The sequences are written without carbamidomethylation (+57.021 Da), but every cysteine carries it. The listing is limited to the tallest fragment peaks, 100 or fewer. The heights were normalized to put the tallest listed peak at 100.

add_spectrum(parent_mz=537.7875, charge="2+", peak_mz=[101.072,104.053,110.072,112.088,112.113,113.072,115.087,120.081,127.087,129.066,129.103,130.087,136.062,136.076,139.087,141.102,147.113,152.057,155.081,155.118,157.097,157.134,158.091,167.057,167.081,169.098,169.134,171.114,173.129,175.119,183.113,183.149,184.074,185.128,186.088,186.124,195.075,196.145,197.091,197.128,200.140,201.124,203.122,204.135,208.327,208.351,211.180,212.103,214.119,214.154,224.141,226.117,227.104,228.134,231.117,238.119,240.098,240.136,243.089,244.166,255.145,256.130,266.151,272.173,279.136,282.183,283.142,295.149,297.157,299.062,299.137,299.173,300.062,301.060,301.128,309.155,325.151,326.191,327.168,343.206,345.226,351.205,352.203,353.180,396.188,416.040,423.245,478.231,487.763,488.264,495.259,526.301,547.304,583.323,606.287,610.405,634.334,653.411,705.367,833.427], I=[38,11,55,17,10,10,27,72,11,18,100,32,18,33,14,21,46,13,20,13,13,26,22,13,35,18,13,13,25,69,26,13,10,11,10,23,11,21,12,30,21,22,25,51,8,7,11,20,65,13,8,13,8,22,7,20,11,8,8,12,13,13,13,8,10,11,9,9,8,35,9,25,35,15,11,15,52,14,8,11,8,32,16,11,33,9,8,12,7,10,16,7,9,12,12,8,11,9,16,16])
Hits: {"QIQASGFPAR": "98%"}
Modified residues: none
Chemical formula: C47H75N15O14
Calculated mass: 1073.5618 Da
Explained intensity: 18%
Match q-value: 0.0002
Protein match: guanylate kinase (NCU06300, Q7SAD0)
Residues: 135-144
Measured neutral mass: 1073.560 Da
Ions assigned:
101.072 → a1
112.088 → immonium R-NH3
120.081 → immonium F
158.091 → y1-NH3
175.119 → y1
214.154 → a2
224.141 → b2-H2O
309.155 → y6-NH3(2+)
343.206 → y3
352.203 → b3-H2O
353.180 → b3-NH3
547.304 → y5
634.334 → y6
705.367 → y7
833.427 → y8

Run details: Organism(s): Neurospora crassa. Cleaved with trypsin. Note that the instrument was Q Exactive.